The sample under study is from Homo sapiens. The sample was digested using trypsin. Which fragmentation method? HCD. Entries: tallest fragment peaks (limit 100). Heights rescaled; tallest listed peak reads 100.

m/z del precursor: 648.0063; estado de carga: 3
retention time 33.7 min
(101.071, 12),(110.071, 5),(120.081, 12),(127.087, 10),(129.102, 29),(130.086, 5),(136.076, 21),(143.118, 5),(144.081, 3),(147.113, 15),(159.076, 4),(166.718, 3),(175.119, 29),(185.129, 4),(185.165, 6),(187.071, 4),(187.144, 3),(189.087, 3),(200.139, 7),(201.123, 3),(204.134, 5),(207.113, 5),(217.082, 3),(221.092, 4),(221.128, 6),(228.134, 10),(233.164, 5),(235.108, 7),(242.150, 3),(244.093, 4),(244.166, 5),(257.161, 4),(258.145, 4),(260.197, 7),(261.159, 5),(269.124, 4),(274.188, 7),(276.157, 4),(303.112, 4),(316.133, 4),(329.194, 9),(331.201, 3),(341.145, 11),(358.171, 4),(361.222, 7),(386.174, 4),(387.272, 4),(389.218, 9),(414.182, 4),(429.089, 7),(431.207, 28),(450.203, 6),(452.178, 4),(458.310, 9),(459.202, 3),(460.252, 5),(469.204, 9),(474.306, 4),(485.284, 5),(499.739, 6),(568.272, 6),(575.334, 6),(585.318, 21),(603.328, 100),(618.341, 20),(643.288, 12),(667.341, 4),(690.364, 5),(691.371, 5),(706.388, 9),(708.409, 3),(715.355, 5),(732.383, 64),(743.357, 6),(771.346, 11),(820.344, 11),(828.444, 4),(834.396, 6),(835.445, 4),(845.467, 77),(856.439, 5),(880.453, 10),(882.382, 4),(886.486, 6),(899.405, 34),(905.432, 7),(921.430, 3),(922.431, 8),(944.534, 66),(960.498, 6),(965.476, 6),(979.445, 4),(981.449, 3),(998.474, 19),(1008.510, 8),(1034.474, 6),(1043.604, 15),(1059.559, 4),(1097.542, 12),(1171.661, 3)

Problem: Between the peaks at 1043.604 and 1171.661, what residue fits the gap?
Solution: Gap: 128.057 | Match: glutamine (Q) | Residue mass: 128.059

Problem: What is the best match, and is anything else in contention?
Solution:
* (carb)-KMQPDQQVVINC(cam)AIVR [0.98]

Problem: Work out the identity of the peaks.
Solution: 845.467 (y7), 944.534 (y8), 732.383 (y6), 899.405 (b7), 175.119 (y1), 431.207 (b3), 618.341 (y5), 998.474 (b8), 1043.604 (y9), 643.288 (b5), 1097.542 (b9), 101.071 (imm. Q), 771.346 (b6), 341.145 (int(QPD)), 228.134 (int(QV)), 458.310 (y4), 469.204 (int(QPDQ)), 274.188 (y2), 200.139 (int(QV-CO)), 743.357 (a6), 499.739 (b8++), 450.203 (b7++), 568.272 (int(PDQQV)), 715.355 (y6-NH3), 244.093 (int(DQ)), 828.444 (y7-NH3), 387.272 (y3), 386.174 (b6++), 257.161 (y2-NH3), 882.382 (b7-NH3), 414.182 (b3-NH3), 667.341 (int(PDQQVV)), 185.129 (int(AI)), 1171.661 (y10), 459.202 (int(INC(cam)A)), 981.449 (b8-NH3)

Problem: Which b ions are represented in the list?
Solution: b3, b5, b6, b7, b8 and b9.

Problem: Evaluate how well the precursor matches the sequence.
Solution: From the calculated m/z, 648.0048, an error of +2.4 ppm follows.

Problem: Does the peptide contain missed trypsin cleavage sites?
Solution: Missed sites: 1, after K1.